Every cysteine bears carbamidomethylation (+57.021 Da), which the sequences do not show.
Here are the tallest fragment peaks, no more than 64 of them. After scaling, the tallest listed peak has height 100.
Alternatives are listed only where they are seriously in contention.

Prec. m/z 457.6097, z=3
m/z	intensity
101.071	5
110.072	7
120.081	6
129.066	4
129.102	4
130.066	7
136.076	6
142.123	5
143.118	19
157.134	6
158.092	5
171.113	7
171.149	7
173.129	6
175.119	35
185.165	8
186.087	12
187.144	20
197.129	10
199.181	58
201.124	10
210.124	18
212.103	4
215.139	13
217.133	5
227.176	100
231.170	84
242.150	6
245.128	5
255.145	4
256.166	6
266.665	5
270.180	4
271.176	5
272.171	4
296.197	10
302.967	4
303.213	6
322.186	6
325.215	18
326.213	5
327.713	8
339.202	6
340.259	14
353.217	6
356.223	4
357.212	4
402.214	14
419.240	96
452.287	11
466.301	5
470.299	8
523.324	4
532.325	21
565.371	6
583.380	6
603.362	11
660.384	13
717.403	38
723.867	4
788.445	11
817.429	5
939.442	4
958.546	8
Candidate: ITVVGLAGGALPFR
Assignment confidence: very high
Could also be: none
Mods: none
Molecular formula: C64H107N17O16
Monoisotopic mass: 1369.8082 Da
Error: -0.7 ppm
Share of listed intensity explained: 54%
Bonds covered: 11 of 13
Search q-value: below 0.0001
Protein match: alcohol dehydrogenase (FRAAL1637, Q0RQ84)
Protein positions: 263-276
Organism: Frankia alni
Neutral mass: 1369.807 Da
Stretches of unproven order: I1-T2
Annotation: {"AG-CO internal": 101.07, "F immonium": 120.08, "AG internal": 129.07, "GL-CO internal": 143.12, "y1-NH3": 158.09, "GL internal": 171.11, "TV-CO internal": 173.13, "y1": 175.12, "AGG internal": 186.09, "a2": 187.14, "b2-H2O": 197.13, "TV internal": 201.12, "y3++": 210.12, "b2": 215.14, "PF-CO internal": 217.13, "GLA internal": 242.15, "PF internal": 245.13, "VVG internal": 256.17, "y4++": 266.67, "VGL internal": 270.18, "b3-H2O": 296.20, "y2": 322.19, "GALP internal": 339.20, "TVVG internal": 357.21, "y3-NH3": 402.21, "y3": 419.24, "b5-H2O": 452.29, "b5": 470.30, "y4": 532.33, "b6-H2O": 565.37, "b6": 583.38, "y5": 603.36, "y6": 660.38, "y7": 717.40, "y8": 788.45, "y10": 958.55}

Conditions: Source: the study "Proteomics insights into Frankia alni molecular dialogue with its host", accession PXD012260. The sample material stems from Frankia alni ACN14a. Peptides were produced with trypsin as the protease. Instrument = Q Exactive.